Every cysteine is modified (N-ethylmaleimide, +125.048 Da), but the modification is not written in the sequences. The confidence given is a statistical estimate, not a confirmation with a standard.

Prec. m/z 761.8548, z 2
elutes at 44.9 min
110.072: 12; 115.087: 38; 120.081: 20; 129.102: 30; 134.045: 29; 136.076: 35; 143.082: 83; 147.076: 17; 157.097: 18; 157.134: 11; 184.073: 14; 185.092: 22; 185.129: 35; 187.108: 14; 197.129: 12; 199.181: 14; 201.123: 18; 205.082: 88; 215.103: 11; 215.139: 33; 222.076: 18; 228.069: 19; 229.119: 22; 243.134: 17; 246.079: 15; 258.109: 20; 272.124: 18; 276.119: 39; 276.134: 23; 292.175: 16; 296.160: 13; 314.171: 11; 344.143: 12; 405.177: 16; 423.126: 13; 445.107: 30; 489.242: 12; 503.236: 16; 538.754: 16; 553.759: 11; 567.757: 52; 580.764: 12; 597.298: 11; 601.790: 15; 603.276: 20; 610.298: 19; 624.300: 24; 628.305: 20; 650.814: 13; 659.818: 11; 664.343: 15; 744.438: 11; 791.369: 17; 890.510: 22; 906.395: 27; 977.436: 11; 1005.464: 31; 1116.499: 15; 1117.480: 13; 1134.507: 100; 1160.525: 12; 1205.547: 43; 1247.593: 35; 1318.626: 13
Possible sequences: {"SPSNK[GG]YDVEIAAD": 0.99}
Modifications: a diglycine remnant of ubiquitin on K5
Calculated mass: 1521.6947 Da
Error: +0.2 ppm
Explained intensity: 67%
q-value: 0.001
Peptide ends: one end was not made by the enzyme
Residues the ladder does not order: S1-P2, N4-K5
Ion assignments: 134.045 = y1, 205.082 = y2, 276.119 = y3, 185.092 = b2, 272.124 = b3, 628.305 = b5, 791.369 = b6, 906.395 = b7, 1005.464 = b8, 503.236 = b8^2, 1134.507 = b9, 567.757 = b9^2, 1247.593 = b10, 624.300 = b10^2, 1318.626 = b11, 659.818 = b11^2, 258.109 = y3-18, 610.298 = b5-18, 1116.499 = b9-18, 1117.480 = b9-17, 650.814 = b11-18^2, 157.097 = a2, 115.087 = internal AA-28, 143.082 = internal AA, 157.134 = internal IA-28, 185.129 = internal IA, 187.108 = internal DV-28, 201.123 = internal VE-28, 215.103 = internal DV, 215.139 = internal EI-28, 229.119 = internal VE, 243.134 = internal EI, 296.160 = internal EIA-18, 314.171 = internal EIA, 344.143 = internal DVE, 136.076 = immonium Y

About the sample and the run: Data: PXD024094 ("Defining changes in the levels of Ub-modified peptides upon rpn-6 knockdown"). The analysed material came from Caenorhabditis elegans. Study of how proteasome loss changes ubiquitinated peptides in young adult Caenorhabditis elegans. Day-5 adult worms were fed control vector RNAi or rpn-6 RNAi, and diGly-modified peptides were enriched and quantified label-free. Worms lysed in urea, trypsin digested, diGly (K-ε-GG) antibody enrichment of Ub-peptides, C18 StageTip cleanup, label-free LC-MS/MS on Q Exactive Plus. Recorded for this sample: material: whole worms; genotype: wild type; time: day 5 of adulthood; extract: diGly (K-ε-GG) peptide enrichment; treatment: rpn-6 RNAi. The digest was prepared with trypsin. Spectra were acquired by HCD fragmentation.